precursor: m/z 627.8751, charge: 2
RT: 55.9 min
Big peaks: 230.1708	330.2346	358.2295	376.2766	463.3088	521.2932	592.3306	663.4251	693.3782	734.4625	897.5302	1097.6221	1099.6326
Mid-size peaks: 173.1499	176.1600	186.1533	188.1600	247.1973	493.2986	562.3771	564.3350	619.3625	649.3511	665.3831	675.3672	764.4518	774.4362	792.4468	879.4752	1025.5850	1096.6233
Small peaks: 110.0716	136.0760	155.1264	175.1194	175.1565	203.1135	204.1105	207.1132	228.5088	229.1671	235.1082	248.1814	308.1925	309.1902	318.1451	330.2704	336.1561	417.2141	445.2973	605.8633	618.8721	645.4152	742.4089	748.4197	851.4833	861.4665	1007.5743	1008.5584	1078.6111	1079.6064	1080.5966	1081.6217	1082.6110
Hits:
1) [+229.1629]-QYATVSK[+229.1629] (99%)
Molecular formula: C51[13C]8H97N11[15N]2O16
Monoisotopic mass: 1253.7385 Da
Precursor mass error: -2.3 ppm
Bond coverage: 6 of 6
Observed mass: 1253.736 Da
Residues the ladder does not order: none
What each peak is: 376.28 -> y1+, 463.31 -> y2+, 562.38 -> y3+, 663.43 -> y4+, 734.46 -> y5+, 897.53 -> y6+, 358.23 -> b1+, 521.29 -> b2+, 592.33 -> b3+, 693.38 -> b4+, 792.45 -> b5+, 879.48 -> b6+, 445.30 -> y2-H2O+, 645.42 -> y4-H2O+, 675.37 -> b4-H2O+, 774.44 -> b5-H2O+, 861.47 -> b6-H2O+, 330.23 -> a1+, 493.30 -> a2+, 564.34 -> a3+, 665.38 -> a4+, 764.45 -> a5+, 851.48 -> a6+, 618.87 -> precursor-H2O++, 619.36 -> precursor-NH3++, 207.11 -> internal YA-CO, 235.11 -> internal YA, 318.15 -> internal YAT-H2O, 336.16 -> internal YAT, 136.08 -> Y immonium, 230.17 -> intact tag

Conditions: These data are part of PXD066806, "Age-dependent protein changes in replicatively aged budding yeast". Sample organism: Saccharomyces cerevisiae. Experimental condition: strain: BY4743 (diploid); material: isolated nuclei. Digestion protease: trypsin. Instrument used: Q Exactive.